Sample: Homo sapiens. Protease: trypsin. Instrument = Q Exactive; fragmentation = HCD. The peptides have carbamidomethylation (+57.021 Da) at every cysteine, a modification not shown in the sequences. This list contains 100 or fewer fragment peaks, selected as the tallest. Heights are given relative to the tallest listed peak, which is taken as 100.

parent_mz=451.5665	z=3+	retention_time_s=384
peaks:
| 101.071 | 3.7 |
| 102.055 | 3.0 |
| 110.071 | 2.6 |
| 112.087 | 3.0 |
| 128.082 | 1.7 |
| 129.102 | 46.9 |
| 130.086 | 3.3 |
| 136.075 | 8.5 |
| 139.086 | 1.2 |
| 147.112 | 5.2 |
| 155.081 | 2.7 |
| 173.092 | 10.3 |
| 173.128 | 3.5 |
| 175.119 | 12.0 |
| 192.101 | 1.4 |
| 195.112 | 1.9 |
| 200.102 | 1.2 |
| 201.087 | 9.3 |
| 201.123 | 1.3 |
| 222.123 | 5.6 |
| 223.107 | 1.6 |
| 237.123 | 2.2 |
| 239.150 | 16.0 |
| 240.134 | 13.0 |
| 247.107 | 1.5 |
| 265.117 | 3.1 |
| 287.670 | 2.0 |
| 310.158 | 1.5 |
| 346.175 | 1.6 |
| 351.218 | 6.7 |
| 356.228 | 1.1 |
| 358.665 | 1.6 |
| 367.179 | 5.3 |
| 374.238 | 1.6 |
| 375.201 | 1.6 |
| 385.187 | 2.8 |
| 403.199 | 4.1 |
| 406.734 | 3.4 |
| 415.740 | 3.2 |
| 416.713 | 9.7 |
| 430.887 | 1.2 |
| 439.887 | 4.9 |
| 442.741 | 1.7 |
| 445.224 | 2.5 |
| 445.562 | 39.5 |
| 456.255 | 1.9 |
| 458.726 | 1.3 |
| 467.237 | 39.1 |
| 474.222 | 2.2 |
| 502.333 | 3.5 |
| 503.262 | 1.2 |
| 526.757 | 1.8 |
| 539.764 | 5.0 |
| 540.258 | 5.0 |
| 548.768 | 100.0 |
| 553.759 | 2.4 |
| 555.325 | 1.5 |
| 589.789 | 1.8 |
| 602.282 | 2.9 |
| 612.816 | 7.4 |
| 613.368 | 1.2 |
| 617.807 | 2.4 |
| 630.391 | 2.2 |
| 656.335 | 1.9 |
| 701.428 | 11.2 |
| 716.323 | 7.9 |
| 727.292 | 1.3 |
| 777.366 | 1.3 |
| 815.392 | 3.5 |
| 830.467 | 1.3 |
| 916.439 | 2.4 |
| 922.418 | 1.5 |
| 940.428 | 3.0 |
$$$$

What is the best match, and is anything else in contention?
QKYTVNQCRR (high, 99%)

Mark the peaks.
101.07 is a1, 112.09 is immonium R-NH3, 136.08 is immonium Y, 173.13 is TV-CO internal, 175.12 is y1, 201.12 is TV internal, 237.12 is YT-CO internal, 239.15 is b2-H2O, 240.13 is b2-NH3, 247.11 is YT-H2O internal, 265.12 is YT internal, 310.16 is y4++, 358.67 is y5-NH3++, 367.18 is y5++, 403.20 is b3-NH3, 416.71 is y6++, 445.56 is p-H2O+++, 458.73 is y7-NH3++, 467.24 is y7++, 474.22 is y3-NH3, 503.26 is b4-H2O, 539.76 is y8-H2O++, 540.26 is y8-NH3++, 548.77 is y8++, 589.79 is b9++, 602.28 is y4-NH3, 612.82 is y9++, 716.32 is y5-NH3, 815.39 is y6-NH3, 916.44 is y7-NH3

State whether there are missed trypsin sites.
Number missed: 2, directly after K2 and R9.

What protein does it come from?
Ceruloplasmin (CP, P00450), residues 711 to 720.